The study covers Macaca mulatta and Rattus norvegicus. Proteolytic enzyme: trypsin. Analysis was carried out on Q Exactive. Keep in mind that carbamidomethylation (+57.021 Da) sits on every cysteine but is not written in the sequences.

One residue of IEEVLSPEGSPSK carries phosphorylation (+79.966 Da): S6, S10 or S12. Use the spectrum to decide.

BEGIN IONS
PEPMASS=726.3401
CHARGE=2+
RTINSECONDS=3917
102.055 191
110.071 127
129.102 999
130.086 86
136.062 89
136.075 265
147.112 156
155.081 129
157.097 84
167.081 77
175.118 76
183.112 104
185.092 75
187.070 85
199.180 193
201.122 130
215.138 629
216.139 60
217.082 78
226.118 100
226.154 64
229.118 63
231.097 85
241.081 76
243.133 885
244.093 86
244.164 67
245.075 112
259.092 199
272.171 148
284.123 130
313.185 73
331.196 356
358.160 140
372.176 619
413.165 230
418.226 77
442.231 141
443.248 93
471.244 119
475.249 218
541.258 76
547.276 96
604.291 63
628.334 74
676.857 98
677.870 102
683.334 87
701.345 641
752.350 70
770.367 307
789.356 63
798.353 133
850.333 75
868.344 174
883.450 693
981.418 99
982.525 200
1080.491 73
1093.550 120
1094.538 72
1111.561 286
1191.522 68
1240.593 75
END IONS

Placement on S6 fits y4 at 418.226, y5 at 475.249 and y7 at 701.345; placement on S10 does not. The signal assigned to y3 at 331.196, y5 at 475.249 and y7 at 701.345 is compatible with S6 and not with S12. S6 is the modified position, so the peptide reads IEEVLS[+79.9663]PEGSPSK.

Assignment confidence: 0.99
Fragment matches: y1-18 129.102, b2 243.133, y9-98 883.450, y7 701.345, a2 215.138, b3 372.176, y3 331.196, y8-98 770.367, y11-98 1111.561, y5 475.249, y10-98 982.525, int. EE 259.092, immonium E 102.055, y8 868.344, y1 147.112, y9-98(2+) 442.231, int. EEV 358.160, int. PEG 284.123, int. EV-28 201.122, b4 471.244, y9 981.418, a4 443.248, y7-18 683.334, y1-17 130.086, int. EE-28 231.097, int. EG 187.070, int. SP-28 157.097, y4 418.226, int. SP-18 167.081, int. EE-18 241.081, y8-18 850.333, int. SP 185.092, y12-98 1240.593, y10 1080.491, y3-18 313.185, y11-18 1191.522, int. EV 229.118, y6 604.291